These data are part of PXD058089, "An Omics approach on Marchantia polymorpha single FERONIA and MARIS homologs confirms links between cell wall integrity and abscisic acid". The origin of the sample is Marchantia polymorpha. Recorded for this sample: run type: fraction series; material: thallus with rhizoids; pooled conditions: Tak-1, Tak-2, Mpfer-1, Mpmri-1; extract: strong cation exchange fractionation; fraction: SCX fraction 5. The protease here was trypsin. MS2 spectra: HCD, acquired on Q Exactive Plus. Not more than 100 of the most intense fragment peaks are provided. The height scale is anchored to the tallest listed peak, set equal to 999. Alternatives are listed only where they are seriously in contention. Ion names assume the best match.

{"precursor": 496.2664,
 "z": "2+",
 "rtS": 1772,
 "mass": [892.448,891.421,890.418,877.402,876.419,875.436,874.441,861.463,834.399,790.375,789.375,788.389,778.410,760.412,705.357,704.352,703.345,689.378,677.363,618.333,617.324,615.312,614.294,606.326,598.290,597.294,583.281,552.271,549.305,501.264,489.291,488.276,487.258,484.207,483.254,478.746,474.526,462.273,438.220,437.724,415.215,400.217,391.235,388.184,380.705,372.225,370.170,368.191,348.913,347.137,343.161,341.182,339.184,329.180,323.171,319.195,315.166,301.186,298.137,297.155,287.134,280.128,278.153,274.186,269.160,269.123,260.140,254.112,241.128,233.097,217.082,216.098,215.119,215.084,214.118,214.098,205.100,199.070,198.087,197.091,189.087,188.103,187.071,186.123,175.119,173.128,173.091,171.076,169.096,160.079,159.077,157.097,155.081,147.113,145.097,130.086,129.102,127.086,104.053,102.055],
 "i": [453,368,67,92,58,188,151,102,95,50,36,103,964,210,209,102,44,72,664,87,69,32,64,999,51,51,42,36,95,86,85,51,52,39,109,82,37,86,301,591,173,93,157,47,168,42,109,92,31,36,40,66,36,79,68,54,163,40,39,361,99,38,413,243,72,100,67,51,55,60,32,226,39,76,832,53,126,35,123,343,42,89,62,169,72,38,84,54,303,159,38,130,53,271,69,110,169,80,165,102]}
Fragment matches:
ion	m/z
y1+ +K	147.113
y2+ +M	278.153
y3+ +I	391.235
y4+ +A	462.273
y5+ +S	549.305
y6+ +G	606.326
y7+ +A	677.363
y7++	339.184
y8+ +T	778.410
y9+ +N	892.448
b2+ +VN	214.118
b3+ +T	315.166
y1-H2O+	129.102
y1-NH3+	130.086
y2-H2O+	260.140
y8-H2O++	380.705
y9-H2O+	874.441
y9-H2O++	437.724
y9-NH3++	438.220
b2-NH3+	197.091
b3-H2O+	297.155
b3-NH3+	298.137
b4-H2O+	368.191
b7-H2O+	583.281
a2+	186.123
p-H2O++	487.258
int. TA-CO	145.097
int. TA-H2O	155.081
int. SA	159.077
int. TA	173.091
int. NT-CO	188.103
int. NT-H2O	198.087
int. NT	216.098
int. NTA-H2O	269.123
int. NTA	287.134
int. GSAI	329.180
imm(M)	104.053
b2+ 13C	215.119
Call: VNTAGSAIMK - near certain
PTMs: none
Monoisotopic mass: 990.5168 Da
Error: +1.4 ppm
Backbone bonds with an ion: 9 of 9
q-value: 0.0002
Order not fixed by the main ion series: none